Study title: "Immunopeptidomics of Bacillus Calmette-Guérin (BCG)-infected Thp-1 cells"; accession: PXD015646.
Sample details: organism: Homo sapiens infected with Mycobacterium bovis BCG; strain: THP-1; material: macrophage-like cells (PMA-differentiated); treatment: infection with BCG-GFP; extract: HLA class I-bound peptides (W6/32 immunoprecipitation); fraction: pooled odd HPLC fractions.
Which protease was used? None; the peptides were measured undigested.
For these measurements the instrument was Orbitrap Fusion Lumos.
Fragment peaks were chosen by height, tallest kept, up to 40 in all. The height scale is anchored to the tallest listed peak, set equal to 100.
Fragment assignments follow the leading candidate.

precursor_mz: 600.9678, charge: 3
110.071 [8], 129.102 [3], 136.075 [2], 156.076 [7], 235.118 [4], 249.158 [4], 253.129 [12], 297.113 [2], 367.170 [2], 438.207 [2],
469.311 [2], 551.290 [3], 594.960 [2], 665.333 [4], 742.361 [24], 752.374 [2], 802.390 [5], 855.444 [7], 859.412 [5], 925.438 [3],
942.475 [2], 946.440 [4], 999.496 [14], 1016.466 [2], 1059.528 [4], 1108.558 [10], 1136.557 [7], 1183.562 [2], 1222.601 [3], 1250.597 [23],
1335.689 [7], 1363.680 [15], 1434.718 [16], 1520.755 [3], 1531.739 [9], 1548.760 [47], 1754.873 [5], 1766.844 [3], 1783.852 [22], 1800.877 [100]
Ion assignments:
1800.877  precursor
1548.760  b14
742.361  b6
1250.597  b11
1434.718  b13
1363.680  b12
999.496  b9
253.129  y2
1108.558  a10
1531.739  b14-NH3
110.071  immonium H
855.444  b7
1335.689  a12
1136.557  b10
156.076  y1
859.412  y8
802.390  y7
1059.528  y10
235.118  y2-H2O
946.440  y9
665.333  y6
551.290  y5
1520.755  a14
1222.601  a11
594.960  precursor-H2O^3+
438.207  y4
367.170  y3
942.475  b8
First choice: HRSFVDLSGHNLANPH [0.99]
Elemental formula: C78H117N27O23
Theoretical neutral mass: 1799.8816 Da
Precursor mass error: +0.0 ppm
Bonds covered: 10 of 15
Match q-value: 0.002
Protein match: Calsyntenin-1 (CLSTN1, O94985)
Neutral mass: 1799.882 Da